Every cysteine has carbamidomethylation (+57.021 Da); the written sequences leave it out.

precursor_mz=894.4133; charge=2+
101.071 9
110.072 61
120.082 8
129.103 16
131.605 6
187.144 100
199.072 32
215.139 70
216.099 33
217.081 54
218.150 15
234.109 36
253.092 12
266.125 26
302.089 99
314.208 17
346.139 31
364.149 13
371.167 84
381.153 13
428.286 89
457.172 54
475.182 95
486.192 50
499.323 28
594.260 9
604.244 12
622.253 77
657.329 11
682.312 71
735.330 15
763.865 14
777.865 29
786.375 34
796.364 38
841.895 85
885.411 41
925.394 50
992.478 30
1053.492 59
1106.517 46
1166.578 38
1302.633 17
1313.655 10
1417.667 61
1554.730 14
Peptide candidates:
  (pyro)-QFSEFLKENPVDHQS (99%)
Molecular formula: C80H114N20O27 | Monoisotopic mass: 1786.8162 Da | Precursor mass error: -2.3 ppm | Share of listed intensity explained: 71% | Bond coverage: 11 of 14 | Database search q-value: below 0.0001 | From protein: Uncharacterized protein (BSQ49_12265, A0A3Q8CB25) | Precursor neutral mass: 1786.812 Da | Order taken from the database: Q1-S3, P10-V11
Peak annotations: y2 = 234.109, y3 = 371.167, y4 = 486.192, y6 = 682.312, y7 = 796.364, y8 = 925.394, y9 = 1053.492, y10 = 1166.578, y11 = 1313.655, y11^2 = 657.329, b3 = 346.139, b4 = 475.182, b5 = 622.253, b6 = 735.330, b8 = 992.478, b9 = 1106.517, b11 = 1302.633, b12 = 1417.667, b13 = 1554.730, b13^2 = 777.865, b14^2 = 841.895, y2-H2O = 216.099, y2-NH3 = 217.081, b4-H2O = 457.172, b5-H2O = 604.244, a5 = 594.260, precursor-H2O^2 = 885.411, int DH = 253.092, int HQ = 266.125, int FSE = 364.149, int DHQ = 381.153, immonium Q = 101.071, immonium H = 110.072, immonium F = 120.082

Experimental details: Recorded for this sample: organism: Liquorilactobacillus hordei; strain: TMW 1.1822; material: whole culture cells; treatment: none (single culture); time: 10 hour; medium: water kefir medium. Enzymatic digestion was performed using trypsin. Instrument = Q Exactive HF; fragmentation = HCD.